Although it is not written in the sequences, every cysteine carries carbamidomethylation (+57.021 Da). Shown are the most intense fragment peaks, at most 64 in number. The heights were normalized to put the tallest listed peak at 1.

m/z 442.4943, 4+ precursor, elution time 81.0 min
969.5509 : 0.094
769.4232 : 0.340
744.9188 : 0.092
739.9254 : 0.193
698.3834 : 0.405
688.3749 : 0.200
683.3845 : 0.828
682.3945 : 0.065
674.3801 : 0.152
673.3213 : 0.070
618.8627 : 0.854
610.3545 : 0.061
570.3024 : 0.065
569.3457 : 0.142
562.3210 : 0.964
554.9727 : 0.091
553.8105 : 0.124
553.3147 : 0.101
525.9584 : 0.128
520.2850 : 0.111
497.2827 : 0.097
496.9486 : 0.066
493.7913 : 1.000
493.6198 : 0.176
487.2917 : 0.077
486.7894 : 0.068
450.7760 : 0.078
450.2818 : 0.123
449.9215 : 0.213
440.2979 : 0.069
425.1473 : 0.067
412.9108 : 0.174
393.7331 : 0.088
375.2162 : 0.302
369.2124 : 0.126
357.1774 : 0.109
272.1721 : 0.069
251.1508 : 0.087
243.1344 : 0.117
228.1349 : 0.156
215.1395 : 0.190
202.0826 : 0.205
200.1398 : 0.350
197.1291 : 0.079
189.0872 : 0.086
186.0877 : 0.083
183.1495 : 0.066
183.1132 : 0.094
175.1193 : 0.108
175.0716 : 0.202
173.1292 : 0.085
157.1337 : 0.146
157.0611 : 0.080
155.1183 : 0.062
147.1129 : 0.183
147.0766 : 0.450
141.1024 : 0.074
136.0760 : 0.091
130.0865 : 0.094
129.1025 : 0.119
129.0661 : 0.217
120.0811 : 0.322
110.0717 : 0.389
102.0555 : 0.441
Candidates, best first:
* SSNLELHSLSTGRLPR 0.99
Theoretical neutral mass: 1765.9435 Da; Matched intensity: 65%; Backbone bonds with an ion: 9 of 15; From protein: Proteasome subunit beta type-7 (PSMB7, Q99436); Position in protein: 103-118; Residues whose order the peaks leave open: S8-L9, S10-L14
Assignments:
102.0555 → E immonium
110.0717 → H immonium
147.0766 → a2
157.0611 → b2-18
175.0716 → b2
175.1193 → y1
189.0872 → int. ST
200.1398 → int. NL-28
202.0826 → int. SN
215.1395 → int. LE-28
228.1349 → int. NL
243.1344 → int. LE
251.1508 → int. LH
272.1721 → y2
357.1774 → int. NLE
375.2162 → y10^3
393.7331 → y7^2
412.9108 → y11^3
493.6198 → y13^3
493.7913 → y9^2
553.3147 → y10-18^2
553.8105 → y10-17^2
562.3210 → y10^2
610.3545 → y11-17^2
618.8627 → y11^2
674.3801 → y12-18^2
682.3945 → y6-17
683.3845 → y12^2
739.9254 → y13^2
969.5509 → y9-17

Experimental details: This one is from Homo sapiens. The sample: material: stimulated saliva; extract: LysC and trypsin digest; method: nano-LC C18 reversed phase, Q Exactive HF, top12 DDA HCD. Fragmentation was done with HCD.